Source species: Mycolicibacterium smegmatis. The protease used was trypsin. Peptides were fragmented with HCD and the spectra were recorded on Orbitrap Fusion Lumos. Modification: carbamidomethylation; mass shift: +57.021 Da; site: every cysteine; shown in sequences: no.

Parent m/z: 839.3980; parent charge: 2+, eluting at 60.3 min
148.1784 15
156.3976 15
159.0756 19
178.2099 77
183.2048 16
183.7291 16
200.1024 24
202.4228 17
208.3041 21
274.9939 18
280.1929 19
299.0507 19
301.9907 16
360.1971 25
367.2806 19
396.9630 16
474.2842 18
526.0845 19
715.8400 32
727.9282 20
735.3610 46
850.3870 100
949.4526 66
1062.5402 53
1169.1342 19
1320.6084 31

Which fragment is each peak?
y3 +NAR (360.1971) | y6 +MML (735.3610) | y7 +D (850.3870) | y8 +V (949.4526) | y9 +I (1062.5402) | b2 +SA (159.0756) | y12-H2O(2+) (715.8400) | int(AQ) (200.1024)

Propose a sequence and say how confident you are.
SAAQEEIVDMMLNAR (0.99)

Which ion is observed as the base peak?
m/z 850.3870 is assigned as y7, that is, the last 7 residues (DMMLNAR), charge 1+.

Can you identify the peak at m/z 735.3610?
Identity of m/z 735.3610: y6 - the last 6 residues (MMLNAR), charge 1+.